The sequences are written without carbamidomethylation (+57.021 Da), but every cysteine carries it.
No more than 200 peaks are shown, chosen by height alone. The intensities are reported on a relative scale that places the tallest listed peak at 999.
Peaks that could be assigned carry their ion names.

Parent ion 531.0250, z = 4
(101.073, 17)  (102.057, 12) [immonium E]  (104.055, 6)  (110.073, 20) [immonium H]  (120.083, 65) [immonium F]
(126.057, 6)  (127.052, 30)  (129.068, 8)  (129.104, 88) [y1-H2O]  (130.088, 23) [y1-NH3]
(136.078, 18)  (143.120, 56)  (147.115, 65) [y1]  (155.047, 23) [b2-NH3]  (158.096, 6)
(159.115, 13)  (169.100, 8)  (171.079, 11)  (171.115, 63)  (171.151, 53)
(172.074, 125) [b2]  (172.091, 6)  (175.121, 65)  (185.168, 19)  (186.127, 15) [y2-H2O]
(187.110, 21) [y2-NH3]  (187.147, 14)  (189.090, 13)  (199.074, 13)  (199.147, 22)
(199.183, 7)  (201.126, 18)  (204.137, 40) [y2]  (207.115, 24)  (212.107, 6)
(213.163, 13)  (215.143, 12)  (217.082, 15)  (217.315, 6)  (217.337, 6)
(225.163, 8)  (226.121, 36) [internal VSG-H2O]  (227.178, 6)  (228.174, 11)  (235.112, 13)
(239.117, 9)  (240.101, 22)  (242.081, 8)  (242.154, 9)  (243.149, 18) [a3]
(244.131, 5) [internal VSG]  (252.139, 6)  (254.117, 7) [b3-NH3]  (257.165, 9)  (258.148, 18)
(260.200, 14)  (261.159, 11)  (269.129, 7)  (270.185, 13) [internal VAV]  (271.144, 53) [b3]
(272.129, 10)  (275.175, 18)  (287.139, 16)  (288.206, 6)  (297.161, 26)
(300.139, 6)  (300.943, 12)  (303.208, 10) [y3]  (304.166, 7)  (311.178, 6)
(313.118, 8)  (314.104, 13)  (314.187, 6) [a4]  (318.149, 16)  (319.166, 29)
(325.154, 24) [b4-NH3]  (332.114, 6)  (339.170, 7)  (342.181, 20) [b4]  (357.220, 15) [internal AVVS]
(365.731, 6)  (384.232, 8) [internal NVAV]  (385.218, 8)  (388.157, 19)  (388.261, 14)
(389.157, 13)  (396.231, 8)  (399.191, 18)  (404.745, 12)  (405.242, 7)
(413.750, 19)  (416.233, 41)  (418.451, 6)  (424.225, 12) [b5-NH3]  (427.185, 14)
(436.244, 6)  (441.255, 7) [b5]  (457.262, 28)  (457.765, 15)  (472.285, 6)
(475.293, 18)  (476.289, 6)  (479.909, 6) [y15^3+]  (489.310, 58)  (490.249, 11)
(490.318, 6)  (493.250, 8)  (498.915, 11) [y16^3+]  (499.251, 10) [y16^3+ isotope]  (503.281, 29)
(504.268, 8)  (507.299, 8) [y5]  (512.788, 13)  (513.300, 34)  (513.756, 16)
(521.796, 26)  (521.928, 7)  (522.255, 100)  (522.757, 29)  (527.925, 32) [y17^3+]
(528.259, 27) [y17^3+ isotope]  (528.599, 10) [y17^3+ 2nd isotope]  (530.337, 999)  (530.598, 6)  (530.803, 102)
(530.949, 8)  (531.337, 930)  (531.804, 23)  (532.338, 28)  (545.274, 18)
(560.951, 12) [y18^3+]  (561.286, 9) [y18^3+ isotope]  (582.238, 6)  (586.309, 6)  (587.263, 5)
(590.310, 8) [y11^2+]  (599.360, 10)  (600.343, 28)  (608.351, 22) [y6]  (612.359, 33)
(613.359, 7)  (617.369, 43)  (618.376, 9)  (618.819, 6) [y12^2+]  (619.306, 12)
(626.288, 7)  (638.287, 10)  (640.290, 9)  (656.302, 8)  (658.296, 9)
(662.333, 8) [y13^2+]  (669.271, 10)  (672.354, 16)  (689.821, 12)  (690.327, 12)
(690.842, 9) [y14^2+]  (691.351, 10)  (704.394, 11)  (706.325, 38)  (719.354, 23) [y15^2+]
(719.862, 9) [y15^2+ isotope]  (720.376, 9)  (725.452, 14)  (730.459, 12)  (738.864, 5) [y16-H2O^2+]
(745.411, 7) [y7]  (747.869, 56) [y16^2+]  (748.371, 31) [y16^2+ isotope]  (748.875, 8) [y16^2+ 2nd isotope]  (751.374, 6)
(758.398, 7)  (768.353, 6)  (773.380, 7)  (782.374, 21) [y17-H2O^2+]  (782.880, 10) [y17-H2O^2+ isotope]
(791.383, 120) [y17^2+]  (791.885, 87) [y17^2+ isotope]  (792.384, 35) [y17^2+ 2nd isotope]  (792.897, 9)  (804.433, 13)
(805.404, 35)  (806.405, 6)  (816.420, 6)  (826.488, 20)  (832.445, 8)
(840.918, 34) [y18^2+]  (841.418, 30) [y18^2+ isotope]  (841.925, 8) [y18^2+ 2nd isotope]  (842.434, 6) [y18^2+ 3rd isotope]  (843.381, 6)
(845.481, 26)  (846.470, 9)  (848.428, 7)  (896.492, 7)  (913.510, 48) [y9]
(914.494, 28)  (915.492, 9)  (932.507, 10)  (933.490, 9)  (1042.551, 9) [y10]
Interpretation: GNVAVVSGGGSGHEPAHTGFVGK
Probability: 99%
Elemental formula: C91H141N29O30 | Theoretical neutral mass: 2120.0399 Da | Share of listed intensity explained: 26% | Cleavages seen: 19 of 22 | Protein's organism: Carnobacterium divergens | Measured neutral mass: 2120.071 Da
Likely interfering peptide: FSTIHTLNK/2 at m/z 530.80, with 235.11 = b2 | 261.16 = y2 | 475.29 = y4 | 586.31 = b5 | 612.36 = y5 | 826.49 = y7

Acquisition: Recorded for this sample: material: bacterial cells; medium: meat simulation medium; time: exponential growth phase. Digest: trypsin. The fragmentation method was HCD, and the measurements were made on Q Exactive HF-X.